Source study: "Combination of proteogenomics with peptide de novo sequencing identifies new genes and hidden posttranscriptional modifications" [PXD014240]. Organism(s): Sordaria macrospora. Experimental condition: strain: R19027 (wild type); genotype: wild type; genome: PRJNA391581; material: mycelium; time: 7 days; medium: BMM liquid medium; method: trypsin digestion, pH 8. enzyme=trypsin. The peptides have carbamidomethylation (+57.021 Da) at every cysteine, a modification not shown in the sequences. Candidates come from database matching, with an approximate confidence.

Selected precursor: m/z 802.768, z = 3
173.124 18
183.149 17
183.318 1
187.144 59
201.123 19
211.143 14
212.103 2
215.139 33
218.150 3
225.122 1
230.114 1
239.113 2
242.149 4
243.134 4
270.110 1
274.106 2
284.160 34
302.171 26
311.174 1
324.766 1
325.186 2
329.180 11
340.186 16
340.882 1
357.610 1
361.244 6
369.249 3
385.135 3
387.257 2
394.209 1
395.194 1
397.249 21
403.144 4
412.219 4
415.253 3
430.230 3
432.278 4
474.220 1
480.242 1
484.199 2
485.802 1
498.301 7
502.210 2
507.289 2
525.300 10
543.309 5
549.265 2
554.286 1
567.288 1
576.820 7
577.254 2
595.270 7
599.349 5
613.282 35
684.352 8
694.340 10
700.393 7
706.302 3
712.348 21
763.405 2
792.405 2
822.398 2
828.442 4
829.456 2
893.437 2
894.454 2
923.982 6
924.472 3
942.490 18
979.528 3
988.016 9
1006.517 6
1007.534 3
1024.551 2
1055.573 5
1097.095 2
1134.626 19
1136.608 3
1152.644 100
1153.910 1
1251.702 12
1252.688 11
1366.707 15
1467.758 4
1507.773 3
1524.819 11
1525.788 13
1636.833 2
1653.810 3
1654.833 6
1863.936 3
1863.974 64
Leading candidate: TLSLQPLEGTDVPLNQTTHTLK - confident
PTMs: none | Explained intensity: 78% | Cleavages seen: 16 of 21 | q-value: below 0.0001 | From protein: Coatomer subunit gamma (SMACR_05435, A0A8S8ZPL8) | Location: 848-869 | Protein's organism: Sordaria macrospora | Neutral mass: 2405.282 Da
Assignments: 183.149 PL-CO internal, 187.144 a2, 201.123 LS internal, 211.143 PL internal, 212.103 QT-H2O internal, 215.139 b2, 225.122 LE-H2O internal, 230.114 QT internal, 239.113 TH internal, 242.149 LQ internal, 243.134 LE internal, 284.160 b3-H2O, 302.171 b3, 325.186 PLN internal, 329.180 SLQ internal, 340.186 PLE internal, 361.244 y3, 387.257 a4, 397.249 b4-H2O, 403.144 EGTD internal, 415.253 b4, 498.301 y4, 525.300 b5-H2O, 543.309 b5, 576.820 y10^2+, 599.349 y5, 613.282 PLEGTD internal, 700.393 y6, 828.442 y7, 923.982 y17-NH3^2+, 924.472 y8-H2O, 942.490 y8, 988.016 y18-NH3^2+, 1055.573 y9, 1134.626 y10-H2O, 1152.644 y10, 1251.702 y11, 1366.707 y12, 1467.758 y13, 1507.773 y14-NH3, 1524.819 y14, 1636.833 y15-NH3, 1863.974 y17